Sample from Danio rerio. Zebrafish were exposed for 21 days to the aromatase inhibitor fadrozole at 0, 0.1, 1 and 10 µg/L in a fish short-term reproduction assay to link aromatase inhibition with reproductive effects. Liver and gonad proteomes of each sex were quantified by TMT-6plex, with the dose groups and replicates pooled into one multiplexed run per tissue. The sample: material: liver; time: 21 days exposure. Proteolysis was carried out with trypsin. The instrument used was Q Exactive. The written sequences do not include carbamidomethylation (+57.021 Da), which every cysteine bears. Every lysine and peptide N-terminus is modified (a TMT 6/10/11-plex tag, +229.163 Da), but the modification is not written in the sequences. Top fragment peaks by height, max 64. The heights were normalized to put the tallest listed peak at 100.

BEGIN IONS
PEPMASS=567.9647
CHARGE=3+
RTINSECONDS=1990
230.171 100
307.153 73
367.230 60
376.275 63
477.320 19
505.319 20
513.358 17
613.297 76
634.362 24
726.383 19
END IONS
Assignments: y1 +K at 376.275; y2 +E at 505.319; y3 +E at 634.362; b1 +H at 367.230; b3 +MD at 613.297; b3^2 at 307.153; b4 +L at 726.383; tag ion at 230.171
Peptide matches:
1. HMDLNDLEEK - confident
PTMs: only the fixed ones | Calculated monoisotopic mass: 1700.8809 Da | Bond coverage: 6 of 9 | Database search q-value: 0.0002 | Protein's organism: Danio rerio | Neutral mass: 1700.872 Da